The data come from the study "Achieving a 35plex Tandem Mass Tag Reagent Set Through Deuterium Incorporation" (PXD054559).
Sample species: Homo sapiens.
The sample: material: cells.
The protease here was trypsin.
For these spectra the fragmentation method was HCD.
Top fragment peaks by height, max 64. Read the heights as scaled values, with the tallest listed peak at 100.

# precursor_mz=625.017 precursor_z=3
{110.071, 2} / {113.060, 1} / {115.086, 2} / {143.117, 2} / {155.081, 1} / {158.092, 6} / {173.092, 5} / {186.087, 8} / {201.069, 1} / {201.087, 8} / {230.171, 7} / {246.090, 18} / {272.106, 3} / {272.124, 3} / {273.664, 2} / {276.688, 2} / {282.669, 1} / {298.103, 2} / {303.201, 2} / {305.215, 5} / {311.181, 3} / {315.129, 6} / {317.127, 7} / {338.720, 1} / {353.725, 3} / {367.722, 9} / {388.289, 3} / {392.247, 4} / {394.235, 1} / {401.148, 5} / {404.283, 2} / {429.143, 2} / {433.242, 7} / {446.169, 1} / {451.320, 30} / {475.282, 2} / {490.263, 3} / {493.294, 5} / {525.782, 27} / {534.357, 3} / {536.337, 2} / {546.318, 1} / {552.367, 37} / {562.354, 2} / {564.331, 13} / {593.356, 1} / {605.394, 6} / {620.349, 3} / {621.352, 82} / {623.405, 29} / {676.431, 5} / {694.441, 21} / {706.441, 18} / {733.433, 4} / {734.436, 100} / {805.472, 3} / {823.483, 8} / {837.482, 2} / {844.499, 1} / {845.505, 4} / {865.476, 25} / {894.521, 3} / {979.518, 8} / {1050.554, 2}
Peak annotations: 451.320 (y1 +K(+304.21)), 552.367 (y2 +T), 276.688 (y2(2+)), 623.405 (y3 +A), 694.441 (y4 +A), 823.483 (y5 +E), 894.521 (y6 +A), 392.247 (b1 +(+304.21)-S), 493.294 (b2 +T), 564.331 (b3 +A), 621.352 (b4 +G), 734.436 (b5 +I), 865.476 (b6 +M), 979.518 (b7 +N), 1050.554 (b8 +A), 534.357 (y2-H2O), 605.394 (y3-H2O), 303.201 (y3-H2O(2+)), 676.431 (y4-H2O), 338.720 (y4-H2O(2+)), 805.472 (y5-H2O), 475.282 (b2-H2O), 546.318 (b3-H2O), 536.337 (a3), 593.356 (a4), 706.441 (a5), 837.482 (a6), 155.081 (int. TA-H2O), 158.092 (int. NA-CO), 173.092 (int. TA), 186.087 (int. NA), 201.087 (int. AE), 246.090 (int. MN), 272.124 (int. AEA), 315.129 (int. NAE), 317.127 (int. MNA), 446.169 (int. MNAE), 305.215 (whole tag)
Proposed peptides: {"(+304.21)-STAGIMNAEAATK(+304.21)": 0.99}
Taxon: Homo sapiens | Order not fixed by the main ion series: none